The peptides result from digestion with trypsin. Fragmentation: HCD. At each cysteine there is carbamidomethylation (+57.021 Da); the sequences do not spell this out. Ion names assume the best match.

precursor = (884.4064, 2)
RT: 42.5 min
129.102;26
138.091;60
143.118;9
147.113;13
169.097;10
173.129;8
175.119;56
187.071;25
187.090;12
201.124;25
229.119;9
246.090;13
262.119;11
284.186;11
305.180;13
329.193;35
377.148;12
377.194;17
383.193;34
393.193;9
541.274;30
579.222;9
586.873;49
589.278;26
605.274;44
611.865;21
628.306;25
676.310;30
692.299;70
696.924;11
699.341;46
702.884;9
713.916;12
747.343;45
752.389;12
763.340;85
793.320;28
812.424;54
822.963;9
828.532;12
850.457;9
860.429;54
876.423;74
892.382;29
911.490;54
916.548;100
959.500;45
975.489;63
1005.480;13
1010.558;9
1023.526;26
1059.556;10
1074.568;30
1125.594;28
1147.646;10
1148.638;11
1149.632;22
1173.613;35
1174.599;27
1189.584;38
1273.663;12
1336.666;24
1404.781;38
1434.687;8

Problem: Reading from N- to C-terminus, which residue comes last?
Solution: R (arginine).

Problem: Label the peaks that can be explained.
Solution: y1 +R 175.119, y3 +AM[Oxidation] 393.193, y5 +PD 605.274, y6 +S 692.299, y7 +A 763.340, y8 +I 876.423, y9 +V 975.489, y10 +V 1074.568, y11 +D 1189.584, y12 +F 1336.666, b2 +GE 187.071, b5 +MNF 579.222, b7 +DV 793.320, b8 +V 892.382, b9 +I 1005.480, y3-CH4SO 329.193, y5-CH4SO 541.274, y6-CH4SO 628.306, y7-CH4SO 699.341, y8-CH4SO 812.424, y9-CH4SO 911.490, y10-CH4SO 1010.558, y11-CH4SO 1125.594, int(NFD) 377.148

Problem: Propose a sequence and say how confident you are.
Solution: GEMNFDVVIASPDAM[Oxidation]R 98%